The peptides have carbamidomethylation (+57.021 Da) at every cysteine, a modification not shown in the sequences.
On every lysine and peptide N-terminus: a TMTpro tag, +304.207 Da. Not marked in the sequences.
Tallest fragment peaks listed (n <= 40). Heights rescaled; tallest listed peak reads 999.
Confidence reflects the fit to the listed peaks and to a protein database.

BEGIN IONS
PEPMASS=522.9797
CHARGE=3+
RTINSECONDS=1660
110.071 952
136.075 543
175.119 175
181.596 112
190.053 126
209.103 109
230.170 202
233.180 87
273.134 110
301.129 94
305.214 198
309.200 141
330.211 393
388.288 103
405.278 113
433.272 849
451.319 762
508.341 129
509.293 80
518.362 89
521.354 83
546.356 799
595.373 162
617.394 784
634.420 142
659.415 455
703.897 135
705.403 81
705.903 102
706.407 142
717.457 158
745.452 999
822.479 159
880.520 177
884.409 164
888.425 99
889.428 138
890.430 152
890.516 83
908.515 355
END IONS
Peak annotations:
451.319	y1
659.415	y3
330.211	y3²⁺
822.479	y4
433.272	b1
546.356	b2
617.394	b3
745.452	b4
908.515	b5
405.278	a1
518.362	a2
717.457	a4
880.520	a5
209.103	internal HA
273.134	internal YH-CO
301.129	internal YH
110.071	imm(H)
136.075	imm(Y)
305.214	tag ion
Proposed peptide: QLAQYHAK
Estimated probability: 99%
Mods: only the fixed ones; Monoisotopic mass: 1565.9175 Da; Error: -0.2 ppm; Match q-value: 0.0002; Neutral mass: 1565.917 Da

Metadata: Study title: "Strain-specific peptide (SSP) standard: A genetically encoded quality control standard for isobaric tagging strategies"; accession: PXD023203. Derived from Mus musculus. A TMTpro 16-plex reference sample built from liver proteomes of eight genetically divergent mouse strains serves as a standard to measure reporter-ion interference, using peptides carrying strain-specific missense variants. The same mixed standard was injected in triplicate with three acquisition methods (high-resolution MS2, SPS-MS3, real-time-search MS3), each with and without FAIMS ion mobility. Conditions of this sample: material: liver; mixed channels: liver from 8 mouse strains (129S1/SvImJ, A/J, C57BL/6J, CAST/EiJ, NOD/ShiLtJ, NZO/HlLtJ, PWK/PhJ, WSB/EiJ). The peptides result from digestion with trypsin. Fragment spectra were generated by HCD and measured on Orbitrap Eclipse.